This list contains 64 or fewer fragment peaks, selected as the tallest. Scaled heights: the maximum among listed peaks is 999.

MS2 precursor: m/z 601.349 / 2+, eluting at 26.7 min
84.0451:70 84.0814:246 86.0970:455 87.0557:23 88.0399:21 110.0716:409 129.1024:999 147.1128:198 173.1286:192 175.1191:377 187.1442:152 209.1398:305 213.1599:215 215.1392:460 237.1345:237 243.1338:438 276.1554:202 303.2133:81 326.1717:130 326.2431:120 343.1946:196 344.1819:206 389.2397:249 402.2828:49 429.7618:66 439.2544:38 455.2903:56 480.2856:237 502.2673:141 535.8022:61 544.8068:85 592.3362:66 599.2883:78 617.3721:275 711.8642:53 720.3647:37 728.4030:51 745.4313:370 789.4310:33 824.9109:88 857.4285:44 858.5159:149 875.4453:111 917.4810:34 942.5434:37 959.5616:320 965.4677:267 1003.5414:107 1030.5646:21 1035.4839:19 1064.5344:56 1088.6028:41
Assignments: 175.1191 -> y1 +R, 303.2133 -> y2 +K, 402.2828 -> y3 +V, 617.3721 -> y5 +SQ, 745.4313 -> y6 +Q, 858.5159 -> y7 +L, 429.7618 -> y7^2, 959.5616 -> y8 +T, 480.2856 -> y8^2, 1088.6028 -> y9 +E, 544.8068 -> y9^2, 243.1338 -> b2 +LE, 344.1819 -> b3 +T, 728.4030 -> y6-NH3, 942.5434 -> y8-NH3, 535.8022 -> y9-H2O^2, 326.1717 -> b3-H2O, 439.2544 -> b4-H2O, 215.1392 -> a2, 84.0451 -> immonium E-H2O, 84.0814 -> immonium K-NH3, 86.0970 -> immonium L/I
Best candidate: LETLQSQVKR (99%)
Modified residues: none
Chemical formula: C51H92N16O17
Theoretical neutral mass: 1200.6826 Da
Backbone bonds with an ion: 8 of 9
Protein match: DnaJ homolog subfamily C member 10 (Dnajc10, Q9DC23)
Taxon: Mus musculus
Neutral mass: 1200.683 Da
Order not fixed by the main ion series: S6-Q7

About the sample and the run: Sample species: Mus musculus. Conditions of this sample: material: nuclear extract; extract: GFP-trap immunoprecipitate. Proteins were proteolysed with trypsin. Instrument used: Q Exactive HF-X. Fragmentation used: HCD.